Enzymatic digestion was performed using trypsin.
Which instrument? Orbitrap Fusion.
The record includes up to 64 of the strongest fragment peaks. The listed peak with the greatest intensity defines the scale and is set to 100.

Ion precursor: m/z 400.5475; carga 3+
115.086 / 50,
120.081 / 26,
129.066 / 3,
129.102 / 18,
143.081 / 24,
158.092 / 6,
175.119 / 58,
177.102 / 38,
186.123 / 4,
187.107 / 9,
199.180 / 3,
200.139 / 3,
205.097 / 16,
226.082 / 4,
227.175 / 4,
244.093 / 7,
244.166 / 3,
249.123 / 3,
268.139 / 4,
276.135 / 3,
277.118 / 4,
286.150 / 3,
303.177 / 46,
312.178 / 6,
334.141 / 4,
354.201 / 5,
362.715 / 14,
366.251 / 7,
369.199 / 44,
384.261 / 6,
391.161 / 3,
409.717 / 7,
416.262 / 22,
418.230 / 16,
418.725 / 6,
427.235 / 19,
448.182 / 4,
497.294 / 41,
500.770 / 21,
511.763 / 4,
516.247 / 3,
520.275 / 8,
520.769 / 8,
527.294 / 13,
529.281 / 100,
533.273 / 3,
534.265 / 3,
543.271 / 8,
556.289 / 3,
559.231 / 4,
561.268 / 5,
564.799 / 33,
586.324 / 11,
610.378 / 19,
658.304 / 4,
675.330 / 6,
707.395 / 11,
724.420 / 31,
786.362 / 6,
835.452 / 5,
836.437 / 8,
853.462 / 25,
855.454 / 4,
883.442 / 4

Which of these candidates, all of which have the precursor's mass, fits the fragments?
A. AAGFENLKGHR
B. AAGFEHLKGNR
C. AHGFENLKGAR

A.

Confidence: 99%
Marked peaks: 175.119: y1; 312.178: y2; 369.199: y3; 497.294: y4; 610.378: y5; 724.420: y6; 362.715: y6^2+; 853.462: y7; 427.235: y7^2+; 500.770: y8^2+; 529.281: y9^2+; 564.799: y10^2+; 143.081: b2; 158.092: y1-NH3; 707.395: y6-NH3; 354.201: y6-NH3^2+; 835.452: y7-H2O; 836.437: y7-NH3; 418.230: y7-H2O^2+; 418.725: y7-NH3^2+; 520.275: y9-H2O^2+; 520.769: y9-NH3^2+; 556.289: y10-NH3^2+; 115.086: a2; 129.066: int. AG; 177.102: int. GF-CO; 186.123: int. KG; 205.097: int. GF; 226.082: int. EN-H2O; 244.093: int. EN; 249.123: int. FE-CO; 276.135: int. AGF; 277.118: int. FE; 334.141: int. GFE; 391.161: int. FEN; 448.182: int. GFEN; 120.081: immonium F